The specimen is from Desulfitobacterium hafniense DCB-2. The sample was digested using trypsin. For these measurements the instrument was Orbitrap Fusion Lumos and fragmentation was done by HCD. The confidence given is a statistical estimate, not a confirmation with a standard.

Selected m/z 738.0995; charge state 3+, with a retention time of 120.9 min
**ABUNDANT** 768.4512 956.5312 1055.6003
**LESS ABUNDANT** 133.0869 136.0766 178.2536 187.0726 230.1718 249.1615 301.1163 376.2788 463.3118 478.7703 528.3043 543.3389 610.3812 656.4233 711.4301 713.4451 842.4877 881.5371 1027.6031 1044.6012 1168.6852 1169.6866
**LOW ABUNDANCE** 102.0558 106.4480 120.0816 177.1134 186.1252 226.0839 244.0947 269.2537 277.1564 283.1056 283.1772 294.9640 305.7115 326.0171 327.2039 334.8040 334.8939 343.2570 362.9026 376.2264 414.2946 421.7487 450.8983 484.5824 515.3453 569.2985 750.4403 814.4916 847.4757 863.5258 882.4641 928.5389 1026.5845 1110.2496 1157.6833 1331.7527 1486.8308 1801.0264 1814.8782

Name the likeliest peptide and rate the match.
(+229.16)-LAELGENVIYLGTFSK(+229.16) [0.99]

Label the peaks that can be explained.
956.5312	b7
1055.6003	b8
768.4512	y5
842.4877	b6
463.3118	y2
713.4451	b5
230.1718	cleaved tag
136.0766	immonium Y
543.3389	b3
656.4233	b4
376.2788	y1
610.3812	y3
711.4301	y4
1169.6866	b9 iso1
249.1615	internal IY-CO
1044.6012	y7
1168.6852	b9
187.0726	internal GE
881.5371	y6
301.1163	internal GEN
1027.6031	a8
750.4403	y5-H2O
120.0816	immonium F
928.5389	a7
277.1564	internal IY
414.2946	b2
863.5258	y6-H2O
1026.5845	y7-H2O
283.1056	internal GEN-H2O
814.4916	a6
343.2570	b1
226.0839	internal EN-H2O
1331.7527	b10
102.0558	immonium E
327.2039	internal NVI
1157.6833	y8
244.0947	internal EN
515.3453	a3
376.2264	internal VIY

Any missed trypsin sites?
No.